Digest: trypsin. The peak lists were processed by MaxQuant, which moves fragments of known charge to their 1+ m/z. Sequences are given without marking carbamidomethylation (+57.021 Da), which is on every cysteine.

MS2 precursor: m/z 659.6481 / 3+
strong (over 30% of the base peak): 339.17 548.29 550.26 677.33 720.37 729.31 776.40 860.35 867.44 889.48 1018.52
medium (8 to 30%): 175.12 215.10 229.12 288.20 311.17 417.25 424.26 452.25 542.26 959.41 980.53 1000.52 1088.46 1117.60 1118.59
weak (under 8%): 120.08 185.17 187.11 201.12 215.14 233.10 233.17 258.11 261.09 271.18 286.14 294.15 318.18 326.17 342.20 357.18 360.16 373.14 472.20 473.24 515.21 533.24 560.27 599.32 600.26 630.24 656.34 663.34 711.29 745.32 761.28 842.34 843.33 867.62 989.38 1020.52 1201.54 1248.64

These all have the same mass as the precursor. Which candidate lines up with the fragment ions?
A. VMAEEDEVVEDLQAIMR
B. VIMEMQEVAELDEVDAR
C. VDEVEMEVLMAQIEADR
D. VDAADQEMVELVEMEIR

Option D.

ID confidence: high
Fragment ions: y5 at 677.33, y6 at 776.40, y8 at 1018.52, y7 at 889.48, y5^2 at 339.17, y4 at 548.29, b8 at 860.35, b7 at 729.31, y2 at 288.20, b10 at 1088.46, y1 at 175.12, y9 at 1117.60, b9 at 959.41, y3 at 417.25, int(VE) at 229.12, y8-H2O at 1000.52, b2 at 215.10, y10 at 1248.64, int(DQE) at 373.14, int(QE) at 258.11, b7-H2O at 711.29, b6 at 600.26, b3 at 286.14, b5 at 472.20, a2 at 187.11, int(VE-CO) at 201.12, b8-H2O at 842.34, int(EM) at 261.09, b8-NH3 at 843.33, b11 at 1201.54, y2-NH3 at 271.18, b4 at 357.18, int(EM-CO) at 233.10, int(EMV) at 360.16, int(VEL) at 342.20